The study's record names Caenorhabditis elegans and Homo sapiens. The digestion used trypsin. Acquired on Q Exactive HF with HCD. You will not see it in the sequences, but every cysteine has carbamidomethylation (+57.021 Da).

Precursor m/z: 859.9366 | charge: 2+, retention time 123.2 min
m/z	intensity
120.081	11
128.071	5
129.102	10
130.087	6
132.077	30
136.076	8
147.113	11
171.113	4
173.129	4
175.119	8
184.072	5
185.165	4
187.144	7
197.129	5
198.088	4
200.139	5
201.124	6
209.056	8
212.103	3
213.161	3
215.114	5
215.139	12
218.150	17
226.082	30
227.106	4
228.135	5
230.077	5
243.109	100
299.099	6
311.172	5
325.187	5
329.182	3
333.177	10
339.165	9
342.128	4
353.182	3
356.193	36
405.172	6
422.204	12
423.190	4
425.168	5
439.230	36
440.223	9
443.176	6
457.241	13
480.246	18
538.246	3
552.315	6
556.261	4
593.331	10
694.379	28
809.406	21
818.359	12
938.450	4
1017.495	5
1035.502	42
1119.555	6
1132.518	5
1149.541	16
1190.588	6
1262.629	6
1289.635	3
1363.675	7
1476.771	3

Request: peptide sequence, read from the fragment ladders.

In neutral form, the 2+ precursor at m/z 859.9366 has a mass of 1717.859 Da.

The y series goes from the C-terminus, and its starting value is water plus a proton (19.018):
y1 147.113: +128.095 = K
y2 218.150: +71.037 = A
y3 333.177: +115.027 = D
y4 480.246: +147.069 = F
y5 593.331: +113.085 = L/I
y6 694.379: +101.048 = T
y7 809.406: +115.027 = tentatively D
y8 938.450: +129.044 = E
y9 1035.502: +97.052 = P
y10 1149.541: +114.039 = N
y11 1262.629: +113.088 = L/I
y12 1363.675: +101.046 = T
y13 1476.771: +113.096 = L/I
Last y -> MH+ (whole peptide): 242.09 = a gap, perhaps N + Q

b ladder (N-terminus first), start = proton (1.007):
b2 243.109: +242.102 = a gap, perhaps N + Q
b3 356.193: +113.084 = L/I
b4 457.241: +101.048 = T

Result: (242.102 Da)LTLNPE(115.027 Da)TLFDAK, incomplete where a mass is shown. L = Leu or Ile.

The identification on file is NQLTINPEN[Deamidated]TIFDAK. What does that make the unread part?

- NQ: calculated 242.102, observed 242.102
- N[Deamidated]: calculated 115.027, observed 115.027
Peptide mass: 1717.852 Da (calculated).

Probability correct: 99%
Peak identities: 120.081 -> immonium F, 129.102 -> y1-H2O, 130.087 -> y1-NH3, 147.113 -> y1, 187.144 -> int. LT-CO, 197.129 -> int. LT-H2O, 200.139 -> y2-H2O, 201.124 -> y2-NH3, 212.103 -> int. NP, 215.114 -> a2, 215.139 -> int. LT, 218.150 -> y2, 226.082 -> b2-NH3, 228.135 -> int. IN, 243.109 -> b2, 311.172 -> int. TIN-H2O, 325.187 -> int. INP, 329.182 -> int. TIN, 333.177 -> y3, 339.165 -> b3-NH3, 342.128 -> int. PEN[Deamidated], 356.193 -> b3, 439.230 -> b4-H2O, 443.176 -> int. PEN[Deamidated]T, 457.241 -> b4, 480.246 -> y4, 552.315 -> b5-H2O, 556.261 -> int. PEN[Deamidated]TI, 593.331 -> y5, 694.379 -> y6, 809.406 -> y7, 938.450 -> y8, 1017.495 -> y9-H2O, 1035.502 -> y9, 1132.518 -> y10-NH3, 1149.541 -> y10, 1262.629 -> y11, 1363.675 -> y12, 1476.771 -> y13